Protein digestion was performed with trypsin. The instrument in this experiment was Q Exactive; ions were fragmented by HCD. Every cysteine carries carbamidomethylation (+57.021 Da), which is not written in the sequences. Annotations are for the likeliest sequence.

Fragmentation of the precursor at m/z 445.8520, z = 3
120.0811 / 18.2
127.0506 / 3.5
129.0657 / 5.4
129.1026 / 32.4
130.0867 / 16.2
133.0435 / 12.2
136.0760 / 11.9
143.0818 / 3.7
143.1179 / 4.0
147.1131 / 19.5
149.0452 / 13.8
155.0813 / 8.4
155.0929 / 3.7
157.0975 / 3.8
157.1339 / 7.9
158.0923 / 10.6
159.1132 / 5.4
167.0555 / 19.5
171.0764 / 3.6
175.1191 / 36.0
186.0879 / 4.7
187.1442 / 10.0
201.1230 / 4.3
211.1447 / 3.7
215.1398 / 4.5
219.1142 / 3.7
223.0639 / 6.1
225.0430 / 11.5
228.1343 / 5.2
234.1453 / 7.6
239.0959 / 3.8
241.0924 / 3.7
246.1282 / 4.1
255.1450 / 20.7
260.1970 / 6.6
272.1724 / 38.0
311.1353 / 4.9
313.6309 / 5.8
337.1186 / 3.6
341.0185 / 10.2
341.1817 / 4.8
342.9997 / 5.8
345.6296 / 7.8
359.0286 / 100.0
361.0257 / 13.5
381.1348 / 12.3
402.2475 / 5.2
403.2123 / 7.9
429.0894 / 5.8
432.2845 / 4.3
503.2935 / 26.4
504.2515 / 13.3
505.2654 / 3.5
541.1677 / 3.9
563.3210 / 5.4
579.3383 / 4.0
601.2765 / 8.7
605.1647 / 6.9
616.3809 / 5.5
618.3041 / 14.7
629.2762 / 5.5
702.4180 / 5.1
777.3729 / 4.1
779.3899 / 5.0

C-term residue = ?
Arginine [R].

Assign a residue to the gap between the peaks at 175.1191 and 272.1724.
Delta = 97.0533; match: proline (P) (residue mass 97.0528).

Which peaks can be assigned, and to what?
y1 +R 175.1191, y2 +P 272.1724, y3 +M 403.2123, y5 +NT 618.3041, b4 605.1647, y1-NH3 158.0923, y2-NH3 255.1450, y5-NH3 601.2765, b3-CH4SO 381.1348, b4-CH4SO 541.1677, a1 133.0435

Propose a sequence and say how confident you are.
CM(+15.99)HCINTMPR
Match confidence: very high

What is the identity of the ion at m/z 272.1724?
Ion: y2. m/z: 272.1724. Corresponds to the last 2 residues (PR), charge 1+.

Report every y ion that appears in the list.
y1, y2, y3 and y5.

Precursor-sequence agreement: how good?
The error is -0.8 ppm, given a calculated m/z of 445.8523.